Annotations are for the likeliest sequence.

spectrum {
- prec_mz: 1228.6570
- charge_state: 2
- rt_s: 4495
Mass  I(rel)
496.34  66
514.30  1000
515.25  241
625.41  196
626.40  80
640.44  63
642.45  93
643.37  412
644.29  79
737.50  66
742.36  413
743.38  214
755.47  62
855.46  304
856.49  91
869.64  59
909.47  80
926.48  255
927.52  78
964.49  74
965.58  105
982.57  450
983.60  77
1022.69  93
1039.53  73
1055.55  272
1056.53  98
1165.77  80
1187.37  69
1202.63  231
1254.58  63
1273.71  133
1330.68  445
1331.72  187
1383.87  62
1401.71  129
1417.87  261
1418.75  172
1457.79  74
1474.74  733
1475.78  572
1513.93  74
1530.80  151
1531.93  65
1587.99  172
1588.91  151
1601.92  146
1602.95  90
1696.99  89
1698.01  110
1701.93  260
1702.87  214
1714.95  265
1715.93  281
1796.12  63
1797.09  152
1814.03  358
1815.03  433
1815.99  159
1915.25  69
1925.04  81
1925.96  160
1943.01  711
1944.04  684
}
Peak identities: 514.30 is y5; 1474.74 is y15; 1943.01 is b20; 1944.04 is b20 13C; 1475.78 is y15 13C; 982.57 is b10; 1330.68 is y13; 1815.03 is y18; 742.36 is y7; 643.37 is y6; 1814.03 is b19; 855.46 is y8; 1715.93 is b18 13C; 1055.55 is y10; 1714.95 is b18; 1417.87 is y14; 1701.93 is y17; 926.48 is y9; 1202.63 is y11; 1702.87 is y17 13C; 743.38 is y7 13C; 625.41 is y6-18 or b7-17; 1331.72 is y13 13C; 1587.99 is y16; 1418.75 is y14 13C; 1925.96 is b20-17; 1815.99 is y18 13C; 1530.80 is b16; 1588.91 is y16 13C; 1601.92 is b17; 1273.71 is y12; 1401.71 is b15; 965.58 is b10-17; 1056.53 is y10 13C; 642.45 is b7; 1022.69 is b11-17; 856.49 is y8 13C; 1602.95 is b17 13C; 1696.99 is b18-18; 1925.04 is b20-18; 909.47 is y9-17; 1165.77 is b13-18; 644.29 is y6 13C; 927.52 is y9 13C; 983.60 is b10 13C; 1457.79 is y15-17; 964.49 is b10-18; 1039.53 is b11; 496.34 is y5-18; 737.50 is b8-18; 1531.93 is b16 13C; 1796.12 is b19-18; 1254.58 is b14; 1383.87 is b15-18; 755.47 is b8; 869.64 is b9
Suggested sequence: DGAVSLVINLGSGAFEAIVEPVNGK
Conf.: 99%
Precursor error: +1.5 ppm
Cleavages seen: 14 of 24
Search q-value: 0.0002
Observed mass: 2455.299 Da
Order taken from the database: D1-V7, P21-K25

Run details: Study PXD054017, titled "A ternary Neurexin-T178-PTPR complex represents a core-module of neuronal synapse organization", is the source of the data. Species listed for the study: Mus musculus and Rattus norvegicus. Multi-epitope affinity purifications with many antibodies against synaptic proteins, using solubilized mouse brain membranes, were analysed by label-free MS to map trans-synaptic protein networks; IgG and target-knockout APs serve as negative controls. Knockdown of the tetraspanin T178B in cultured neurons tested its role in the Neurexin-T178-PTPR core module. Conditions of this sample: material: brain membrane fraction; treatment: affinity purification with anti-NRX3; method: Orbitrap Elite, CID top10. Protein cleavage by trypsin. Fragments were measured at unit resolution, so match them within 0.5 m/z.